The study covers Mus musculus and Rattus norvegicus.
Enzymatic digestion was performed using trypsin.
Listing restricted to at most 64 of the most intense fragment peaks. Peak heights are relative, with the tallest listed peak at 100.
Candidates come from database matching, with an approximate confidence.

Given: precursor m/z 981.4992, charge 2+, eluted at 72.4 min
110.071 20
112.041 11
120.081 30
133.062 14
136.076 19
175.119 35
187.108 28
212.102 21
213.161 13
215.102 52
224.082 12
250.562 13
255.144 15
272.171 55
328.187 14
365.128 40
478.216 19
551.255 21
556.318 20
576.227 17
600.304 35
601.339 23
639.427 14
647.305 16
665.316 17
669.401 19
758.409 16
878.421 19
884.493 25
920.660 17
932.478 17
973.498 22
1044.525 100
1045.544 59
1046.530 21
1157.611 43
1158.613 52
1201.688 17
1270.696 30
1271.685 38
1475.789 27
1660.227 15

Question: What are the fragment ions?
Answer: y1 = 175.12; y2 = 272.17; y5 = 556.32; y6 = 669.40; y8 = 884.49; y9 = 1044.53; y10 = 1157.61; y11 = 1270.70; b2 = 215.10; b3 = 328.19; y2-NH3 = 255.14; a2 = 187.11; internal VL = 213.16; internal C[Carbamidomethyl]GF = 365.13; immonium F = 120.08; y10 isotope = 1158.61

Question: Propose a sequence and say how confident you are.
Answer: DVLC[Carbamidomethyl]GFLLC[Carbamidomethyl]TNIGNIPR, probability 99%

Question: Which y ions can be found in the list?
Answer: y1, y2, y5, y6, y8, y9, y10 and y11.

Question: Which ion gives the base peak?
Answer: m/z 1044.525 is identified as y9, representing the last 9 residues (CTNIGNIPR), charge 1+.